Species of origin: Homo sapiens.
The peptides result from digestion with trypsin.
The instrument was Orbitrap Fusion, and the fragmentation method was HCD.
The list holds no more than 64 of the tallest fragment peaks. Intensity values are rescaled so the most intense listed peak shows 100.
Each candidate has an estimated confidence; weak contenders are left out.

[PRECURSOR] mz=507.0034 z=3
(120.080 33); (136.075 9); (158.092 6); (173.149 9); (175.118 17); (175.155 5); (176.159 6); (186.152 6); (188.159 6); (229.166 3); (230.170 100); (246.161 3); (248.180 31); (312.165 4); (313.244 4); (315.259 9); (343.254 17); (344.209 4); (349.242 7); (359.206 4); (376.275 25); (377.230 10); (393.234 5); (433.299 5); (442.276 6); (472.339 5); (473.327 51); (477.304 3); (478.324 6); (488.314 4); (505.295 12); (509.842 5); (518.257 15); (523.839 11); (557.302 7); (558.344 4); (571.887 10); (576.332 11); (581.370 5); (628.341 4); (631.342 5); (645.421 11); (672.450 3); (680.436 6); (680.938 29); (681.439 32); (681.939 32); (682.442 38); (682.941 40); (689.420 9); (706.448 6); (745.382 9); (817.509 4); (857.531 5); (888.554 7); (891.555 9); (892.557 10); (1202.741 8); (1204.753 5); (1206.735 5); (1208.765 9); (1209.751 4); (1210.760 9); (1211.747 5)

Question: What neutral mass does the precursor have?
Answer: Mass (neutral) 1517.988 Da, computed as (m/z − 1.00728) × 3.

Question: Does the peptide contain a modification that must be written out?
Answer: Yes: a TMT 6/10/11-plex tag on the N-terminus, a TMT 6/10/11-plex tag on K5 and a TMT 6/10/11-plex tag on K7.

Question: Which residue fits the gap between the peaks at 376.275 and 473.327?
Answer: Measured gap 97.052 versus residue mass 97.053: a match to proline (P).

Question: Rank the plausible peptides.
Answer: (tmt)-FQALK(tmt)PK(tmt), confident

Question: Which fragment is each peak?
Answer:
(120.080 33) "imm F"; (136.075 9) "?"; (158.092 6) "?"; (173.149 9) "?"; (175.118 17) "?"; (175.155 5) "?"; (176.159 6) "?"; (186.152 6) "?"; (188.159 6) "?"; (229.166 3) "?"; (230.170 100) "whole tag"; (246.161 3) "?"; (248.180 31) "?"; (312.165 4) "?"; (313.244 4) "?"; (315.259 9) "?"; (343.254 17) "?"; (344.209 4) "?"; (349.242 7) "a(1)"; (359.206 4) "?"; (376.275 25) "y(1)"; (377.230 10) "?"; (393.234 5) "?"; (433.299 5) "?"; (442.276 6) "?"; (472.339 5) "y(4)++"; (473.327 51) "y(2)"; (477.304 3) "a(2)"; (478.324 6) "?"; (488.314 4) "?"; (505.295 12) "b(2)"; (509.842 5) "?"; (518.257 15) "?"; (523.839 11) "b(5)++"; (557.302 7) "?"; (558.344 4) "?"; (571.887 10) "y(6)++"; (576.332 11) "b(3)"; (581.370 5) "?"; (628.341 4) "?"; (631.342 5) "?"; (645.421 11) "?"; (672.450 3) "?"; (680.436 6) "?"; (680.938 29) "?"; (681.439 32) "?"; (681.939 32) "?"; (682.442 38) "?"; (682.941 40) "?"; (689.420 9) "b(4)"; (706.448 6) "?"; (745.382 9) "?"; (817.509 4) "?"; (857.531 5) "?"; (888.554 7) "?"; (891.555 9) "?"; (892.557 10) "?"; (1202.741 8) "?"; (1204.753 5) "?"; (1206.735 5) "?"; (1208.765 9) "?"; (1209.751 4) "?"; (1210.760 9) "?"; (1211.747 5) "?"

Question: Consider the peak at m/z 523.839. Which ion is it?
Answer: The peak at m/z 523.839 belongs to b(5)++, i.e. the first 5 residues (FQALK), charge 2+.

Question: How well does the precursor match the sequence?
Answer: The m/z should be 507.0040 in theory, so the error is -1.2 ppm.

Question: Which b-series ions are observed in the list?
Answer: b2, b3, b4 and b5.